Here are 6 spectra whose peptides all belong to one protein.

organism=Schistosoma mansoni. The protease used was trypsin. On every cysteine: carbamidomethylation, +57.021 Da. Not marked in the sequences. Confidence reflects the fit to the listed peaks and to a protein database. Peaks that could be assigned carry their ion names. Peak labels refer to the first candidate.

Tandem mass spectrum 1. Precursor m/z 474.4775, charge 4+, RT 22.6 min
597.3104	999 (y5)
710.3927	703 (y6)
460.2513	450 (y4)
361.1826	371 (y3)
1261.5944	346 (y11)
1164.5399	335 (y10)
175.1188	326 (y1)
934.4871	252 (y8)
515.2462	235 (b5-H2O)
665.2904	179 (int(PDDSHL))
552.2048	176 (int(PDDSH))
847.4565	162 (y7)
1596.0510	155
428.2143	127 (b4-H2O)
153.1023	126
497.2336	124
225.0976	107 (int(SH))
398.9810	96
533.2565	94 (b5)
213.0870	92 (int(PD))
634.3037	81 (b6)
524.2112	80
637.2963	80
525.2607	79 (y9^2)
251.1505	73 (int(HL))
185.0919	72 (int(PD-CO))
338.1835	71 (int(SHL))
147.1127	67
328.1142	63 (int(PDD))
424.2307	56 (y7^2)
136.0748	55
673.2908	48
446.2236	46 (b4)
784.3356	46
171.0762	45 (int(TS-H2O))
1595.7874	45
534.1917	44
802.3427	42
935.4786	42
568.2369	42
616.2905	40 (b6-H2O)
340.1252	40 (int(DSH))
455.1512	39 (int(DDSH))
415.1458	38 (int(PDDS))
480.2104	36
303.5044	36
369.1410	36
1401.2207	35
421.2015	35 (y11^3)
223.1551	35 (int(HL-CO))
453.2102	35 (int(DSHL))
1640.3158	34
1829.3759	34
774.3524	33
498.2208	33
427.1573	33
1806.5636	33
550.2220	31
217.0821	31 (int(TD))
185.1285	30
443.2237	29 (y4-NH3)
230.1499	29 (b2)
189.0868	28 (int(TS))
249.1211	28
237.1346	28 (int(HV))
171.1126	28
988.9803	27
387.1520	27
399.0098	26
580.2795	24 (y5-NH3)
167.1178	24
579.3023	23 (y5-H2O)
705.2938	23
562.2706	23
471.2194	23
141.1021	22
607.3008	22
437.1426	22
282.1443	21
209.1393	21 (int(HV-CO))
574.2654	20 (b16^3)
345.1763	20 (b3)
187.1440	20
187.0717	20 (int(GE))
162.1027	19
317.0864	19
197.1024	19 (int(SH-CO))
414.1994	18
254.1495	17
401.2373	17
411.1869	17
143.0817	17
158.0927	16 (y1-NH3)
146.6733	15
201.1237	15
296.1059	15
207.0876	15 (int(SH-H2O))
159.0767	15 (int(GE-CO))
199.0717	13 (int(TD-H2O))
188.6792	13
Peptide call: KTDTSTPDDSHLHVGER
How sure: confident
Other contenders: none

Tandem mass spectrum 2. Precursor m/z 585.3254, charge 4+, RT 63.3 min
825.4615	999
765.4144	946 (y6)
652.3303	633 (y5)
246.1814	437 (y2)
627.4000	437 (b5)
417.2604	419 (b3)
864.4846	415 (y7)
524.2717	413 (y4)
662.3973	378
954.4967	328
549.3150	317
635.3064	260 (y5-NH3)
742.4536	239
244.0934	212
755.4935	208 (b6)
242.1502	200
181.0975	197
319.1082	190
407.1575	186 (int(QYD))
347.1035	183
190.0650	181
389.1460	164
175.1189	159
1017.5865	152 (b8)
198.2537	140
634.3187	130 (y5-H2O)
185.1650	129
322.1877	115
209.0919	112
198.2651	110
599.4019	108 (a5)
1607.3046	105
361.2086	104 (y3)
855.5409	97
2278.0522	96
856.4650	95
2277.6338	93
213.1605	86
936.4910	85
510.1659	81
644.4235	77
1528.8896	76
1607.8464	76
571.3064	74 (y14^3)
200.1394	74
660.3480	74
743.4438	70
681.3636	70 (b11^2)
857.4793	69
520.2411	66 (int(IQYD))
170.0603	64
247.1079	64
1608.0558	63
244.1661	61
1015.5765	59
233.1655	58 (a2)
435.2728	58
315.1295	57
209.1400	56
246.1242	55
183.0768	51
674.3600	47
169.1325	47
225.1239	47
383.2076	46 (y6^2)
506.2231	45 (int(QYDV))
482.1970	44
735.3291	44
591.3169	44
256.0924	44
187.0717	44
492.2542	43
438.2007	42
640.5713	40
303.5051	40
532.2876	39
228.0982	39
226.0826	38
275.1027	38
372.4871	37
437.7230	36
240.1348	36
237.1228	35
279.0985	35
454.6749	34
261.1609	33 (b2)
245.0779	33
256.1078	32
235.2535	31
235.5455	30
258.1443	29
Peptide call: LFRPIKFDTNELVIQYDVK
How sure: confident
Other contenders: none

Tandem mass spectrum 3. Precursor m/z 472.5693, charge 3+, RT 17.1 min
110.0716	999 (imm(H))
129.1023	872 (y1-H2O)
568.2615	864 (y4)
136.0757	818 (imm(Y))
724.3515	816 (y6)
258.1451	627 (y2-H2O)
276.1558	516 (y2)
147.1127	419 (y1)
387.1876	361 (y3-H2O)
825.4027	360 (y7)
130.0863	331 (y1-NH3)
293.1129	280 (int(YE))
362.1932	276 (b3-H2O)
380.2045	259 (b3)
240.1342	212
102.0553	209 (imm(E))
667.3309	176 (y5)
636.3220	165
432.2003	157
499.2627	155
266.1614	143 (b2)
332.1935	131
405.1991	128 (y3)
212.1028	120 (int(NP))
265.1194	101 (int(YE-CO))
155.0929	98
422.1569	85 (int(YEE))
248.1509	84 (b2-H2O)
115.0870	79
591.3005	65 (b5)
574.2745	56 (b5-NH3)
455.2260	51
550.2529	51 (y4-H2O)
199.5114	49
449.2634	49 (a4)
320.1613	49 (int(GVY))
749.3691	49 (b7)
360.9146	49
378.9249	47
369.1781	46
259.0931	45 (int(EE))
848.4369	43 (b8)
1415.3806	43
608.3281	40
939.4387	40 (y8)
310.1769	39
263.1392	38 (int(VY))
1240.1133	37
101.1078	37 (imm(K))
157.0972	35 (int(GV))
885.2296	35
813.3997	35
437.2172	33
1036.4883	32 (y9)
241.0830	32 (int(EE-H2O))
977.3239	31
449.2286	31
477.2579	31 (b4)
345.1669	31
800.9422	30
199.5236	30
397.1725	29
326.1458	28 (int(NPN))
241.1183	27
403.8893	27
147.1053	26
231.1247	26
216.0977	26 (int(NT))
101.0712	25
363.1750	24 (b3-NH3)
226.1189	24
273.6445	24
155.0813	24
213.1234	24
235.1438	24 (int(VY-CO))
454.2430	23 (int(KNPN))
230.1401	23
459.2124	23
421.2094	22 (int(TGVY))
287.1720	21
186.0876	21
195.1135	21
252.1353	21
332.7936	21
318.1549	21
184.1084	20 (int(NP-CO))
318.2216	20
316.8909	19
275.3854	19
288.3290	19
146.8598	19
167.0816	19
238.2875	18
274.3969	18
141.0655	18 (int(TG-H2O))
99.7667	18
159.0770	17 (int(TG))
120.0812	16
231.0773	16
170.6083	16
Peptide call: HKNPNTGVYEEK
How sure: confident
Other contenders: none

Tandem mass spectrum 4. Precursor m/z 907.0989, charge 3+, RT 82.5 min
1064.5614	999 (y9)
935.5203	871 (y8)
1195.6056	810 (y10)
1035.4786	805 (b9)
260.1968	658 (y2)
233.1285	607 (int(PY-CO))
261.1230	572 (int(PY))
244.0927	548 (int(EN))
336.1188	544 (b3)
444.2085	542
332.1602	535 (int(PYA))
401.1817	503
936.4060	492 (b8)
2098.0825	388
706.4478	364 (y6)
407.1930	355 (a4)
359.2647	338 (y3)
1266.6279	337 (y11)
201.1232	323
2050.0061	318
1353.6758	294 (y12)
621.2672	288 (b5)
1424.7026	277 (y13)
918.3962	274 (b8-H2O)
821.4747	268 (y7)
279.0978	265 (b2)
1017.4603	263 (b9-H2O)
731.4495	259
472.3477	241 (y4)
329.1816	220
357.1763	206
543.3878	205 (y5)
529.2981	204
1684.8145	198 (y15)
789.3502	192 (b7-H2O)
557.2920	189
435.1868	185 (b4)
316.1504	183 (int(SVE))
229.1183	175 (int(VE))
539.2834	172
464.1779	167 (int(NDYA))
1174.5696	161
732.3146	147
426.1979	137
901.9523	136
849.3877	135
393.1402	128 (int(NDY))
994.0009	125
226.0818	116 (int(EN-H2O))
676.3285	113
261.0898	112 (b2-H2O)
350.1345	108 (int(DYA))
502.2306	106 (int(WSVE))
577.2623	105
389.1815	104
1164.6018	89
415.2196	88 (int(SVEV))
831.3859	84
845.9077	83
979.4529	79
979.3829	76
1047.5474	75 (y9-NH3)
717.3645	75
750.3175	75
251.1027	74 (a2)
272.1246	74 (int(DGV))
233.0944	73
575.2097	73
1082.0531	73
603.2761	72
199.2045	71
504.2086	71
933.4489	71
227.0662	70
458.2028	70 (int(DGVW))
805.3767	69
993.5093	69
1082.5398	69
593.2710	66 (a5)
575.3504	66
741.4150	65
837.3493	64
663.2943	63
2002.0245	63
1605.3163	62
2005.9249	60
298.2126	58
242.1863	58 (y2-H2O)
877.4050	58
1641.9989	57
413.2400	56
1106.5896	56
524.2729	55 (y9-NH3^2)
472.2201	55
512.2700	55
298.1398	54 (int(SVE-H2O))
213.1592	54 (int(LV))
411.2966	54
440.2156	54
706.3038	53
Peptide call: YDGVWSVEVPYASAMENDYALVLK
How sure: probable
Other contenders: none
Probably mixed in: SLQDIIAILGM[Oxidation]DELSEEDRLTVSR, charge 3, m/z 907.13; its peaks: b2 (201.1232), b3 (329.1816), b4 (444.2085), b5 (557.2920), y5 (575.3504), y6 (731.4495), b7 (741.4150), y18 (2050.0061)

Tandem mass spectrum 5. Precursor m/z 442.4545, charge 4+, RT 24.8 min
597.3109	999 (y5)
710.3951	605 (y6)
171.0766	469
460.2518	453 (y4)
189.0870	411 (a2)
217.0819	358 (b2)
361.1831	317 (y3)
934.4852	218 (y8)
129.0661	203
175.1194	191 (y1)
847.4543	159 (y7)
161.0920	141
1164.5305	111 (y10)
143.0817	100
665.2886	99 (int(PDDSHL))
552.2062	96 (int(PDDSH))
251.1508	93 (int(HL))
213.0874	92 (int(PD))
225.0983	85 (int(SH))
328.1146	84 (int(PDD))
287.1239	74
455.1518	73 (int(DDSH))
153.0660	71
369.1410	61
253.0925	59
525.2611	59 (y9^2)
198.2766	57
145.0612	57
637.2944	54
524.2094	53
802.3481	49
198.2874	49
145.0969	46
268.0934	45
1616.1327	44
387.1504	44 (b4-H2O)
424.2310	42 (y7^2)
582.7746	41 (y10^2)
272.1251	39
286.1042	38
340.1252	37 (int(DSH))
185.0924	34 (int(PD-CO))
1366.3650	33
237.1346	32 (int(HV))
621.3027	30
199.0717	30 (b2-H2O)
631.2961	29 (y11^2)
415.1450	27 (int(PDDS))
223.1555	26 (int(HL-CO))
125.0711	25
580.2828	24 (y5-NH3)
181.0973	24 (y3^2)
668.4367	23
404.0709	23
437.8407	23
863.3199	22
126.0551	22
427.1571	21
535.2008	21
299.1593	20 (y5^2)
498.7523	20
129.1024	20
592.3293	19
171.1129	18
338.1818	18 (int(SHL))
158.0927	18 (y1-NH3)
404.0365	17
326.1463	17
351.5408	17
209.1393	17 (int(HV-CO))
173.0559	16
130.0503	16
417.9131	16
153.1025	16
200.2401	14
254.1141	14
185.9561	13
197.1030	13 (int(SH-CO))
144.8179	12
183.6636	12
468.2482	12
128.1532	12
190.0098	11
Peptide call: TDTSTPDDSHLHVGER
How sure: confident
Other contenders: none

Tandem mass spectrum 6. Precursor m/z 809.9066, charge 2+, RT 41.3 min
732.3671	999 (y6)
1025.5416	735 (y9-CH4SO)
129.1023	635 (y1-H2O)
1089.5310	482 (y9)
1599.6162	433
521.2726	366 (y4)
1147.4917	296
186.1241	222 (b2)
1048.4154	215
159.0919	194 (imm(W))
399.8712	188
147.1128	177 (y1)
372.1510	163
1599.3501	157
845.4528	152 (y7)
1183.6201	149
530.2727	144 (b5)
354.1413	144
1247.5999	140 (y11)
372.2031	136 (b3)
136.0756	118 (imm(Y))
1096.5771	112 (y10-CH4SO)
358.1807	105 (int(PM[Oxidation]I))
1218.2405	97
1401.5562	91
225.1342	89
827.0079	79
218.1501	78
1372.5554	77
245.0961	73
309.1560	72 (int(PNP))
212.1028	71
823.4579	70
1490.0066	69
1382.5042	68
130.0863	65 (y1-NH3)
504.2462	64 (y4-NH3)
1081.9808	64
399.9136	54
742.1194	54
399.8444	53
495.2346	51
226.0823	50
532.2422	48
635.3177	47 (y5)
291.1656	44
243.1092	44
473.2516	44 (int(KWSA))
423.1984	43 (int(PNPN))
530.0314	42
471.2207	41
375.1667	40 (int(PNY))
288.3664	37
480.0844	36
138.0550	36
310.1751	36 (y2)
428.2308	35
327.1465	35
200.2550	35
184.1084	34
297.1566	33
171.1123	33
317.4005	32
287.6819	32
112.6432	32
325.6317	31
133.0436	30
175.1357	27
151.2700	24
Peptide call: GKWSAPM[Oxidation]IPNPNYK
How sure: confident
Other contenders: none

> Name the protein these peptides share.
SmIrV1 protein (Q04702).

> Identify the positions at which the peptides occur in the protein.
YDGVWSVEVPYASAMENDYALVLK (78-101), LFRPIKFDTNELVIQYDVK (113-131), HKNPNTGVYEEK (184-195), GKWSAPMIPNPNYK (359-372), KTDTSTPDDSHLHVGER (499-515), TDTSTPDDSHLHVGER (500-515).

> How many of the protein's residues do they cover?
86 of its 582 residues (15%).